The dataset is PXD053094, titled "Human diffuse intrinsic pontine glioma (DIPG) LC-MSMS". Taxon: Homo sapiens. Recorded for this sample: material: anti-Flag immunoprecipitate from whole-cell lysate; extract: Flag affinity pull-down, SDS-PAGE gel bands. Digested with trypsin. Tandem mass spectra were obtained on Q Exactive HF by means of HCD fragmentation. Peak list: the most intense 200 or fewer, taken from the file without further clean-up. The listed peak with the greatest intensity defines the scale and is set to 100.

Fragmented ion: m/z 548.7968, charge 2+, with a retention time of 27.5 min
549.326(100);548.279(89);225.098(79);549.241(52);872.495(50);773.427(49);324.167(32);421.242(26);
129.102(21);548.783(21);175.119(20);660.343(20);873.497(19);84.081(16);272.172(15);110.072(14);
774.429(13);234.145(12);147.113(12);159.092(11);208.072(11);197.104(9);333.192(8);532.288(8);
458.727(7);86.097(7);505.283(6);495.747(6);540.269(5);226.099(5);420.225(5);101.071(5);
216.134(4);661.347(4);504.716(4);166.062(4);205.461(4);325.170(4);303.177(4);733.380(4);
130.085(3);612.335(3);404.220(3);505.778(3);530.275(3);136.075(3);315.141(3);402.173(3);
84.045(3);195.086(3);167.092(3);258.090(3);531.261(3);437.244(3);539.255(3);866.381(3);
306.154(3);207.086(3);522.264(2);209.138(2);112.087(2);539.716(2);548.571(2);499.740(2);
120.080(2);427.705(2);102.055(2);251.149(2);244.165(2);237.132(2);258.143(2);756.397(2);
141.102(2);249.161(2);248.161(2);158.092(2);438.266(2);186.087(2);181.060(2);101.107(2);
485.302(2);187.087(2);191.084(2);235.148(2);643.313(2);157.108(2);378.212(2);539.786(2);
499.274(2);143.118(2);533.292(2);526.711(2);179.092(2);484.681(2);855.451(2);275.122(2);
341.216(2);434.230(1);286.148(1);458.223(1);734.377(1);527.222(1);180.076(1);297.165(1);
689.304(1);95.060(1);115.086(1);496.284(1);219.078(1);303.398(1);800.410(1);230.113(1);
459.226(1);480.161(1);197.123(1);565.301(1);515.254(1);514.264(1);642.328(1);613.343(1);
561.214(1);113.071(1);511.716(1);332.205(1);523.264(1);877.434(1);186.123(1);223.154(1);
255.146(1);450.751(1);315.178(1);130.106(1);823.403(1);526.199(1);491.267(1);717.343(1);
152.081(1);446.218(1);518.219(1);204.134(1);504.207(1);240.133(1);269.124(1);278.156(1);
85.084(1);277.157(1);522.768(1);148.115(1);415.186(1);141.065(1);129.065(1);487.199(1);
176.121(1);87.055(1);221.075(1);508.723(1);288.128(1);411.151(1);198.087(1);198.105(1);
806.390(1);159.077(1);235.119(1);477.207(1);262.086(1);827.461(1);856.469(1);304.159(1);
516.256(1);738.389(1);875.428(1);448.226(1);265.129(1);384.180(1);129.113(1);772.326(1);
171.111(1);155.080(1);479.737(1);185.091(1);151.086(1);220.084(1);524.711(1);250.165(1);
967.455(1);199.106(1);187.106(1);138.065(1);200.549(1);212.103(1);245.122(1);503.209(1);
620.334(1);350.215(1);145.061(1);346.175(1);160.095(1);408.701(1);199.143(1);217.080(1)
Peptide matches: {"SHVLQQTQR": "99%"}
Calculated mass: 1095.5785 Da
Error: +0.5 ppm
Intensity explained: 37%
From protein: Hamartin (TSC1, Q92574)
Order not fixed by the main ion series: Q6-T7
Fragment assignments:
84.045  Imm-Q-NH3
86.097  Imm-L/I
101.071  Imm-Q
110.072  Imm-H
112.087  Imm-R-NH3
129.113  Imm-R
157.108  y1-H2O
158.092  y1-NH3
175.119  y1
176.121  y1 M+1
197.104  a2
198.105  a2 M+1
207.086  b2-H2O
212.103  internal QT-H2O
225.098  b2
226.099  b2 M+1
230.113  internal QT
286.148  y2-NH3
303.177  y2
306.154  b3-H2O
324.167  b3
325.170  b3 M+1
341.216  internal VLQ
378.212  y6-H2O²⁺
505.283  y8²⁺
515.254  y4-NH3
532.288  y4
533.292  y4 M+1
539.786  precursor-H2O²⁺
642.328  y5-H2O
643.313  y5-NH3
660.343  y5
661.347  y5 M+1
756.397  y6-NH3
773.427  y6
774.429  y6 M+1
872.495  y7
873.497  y7 M+1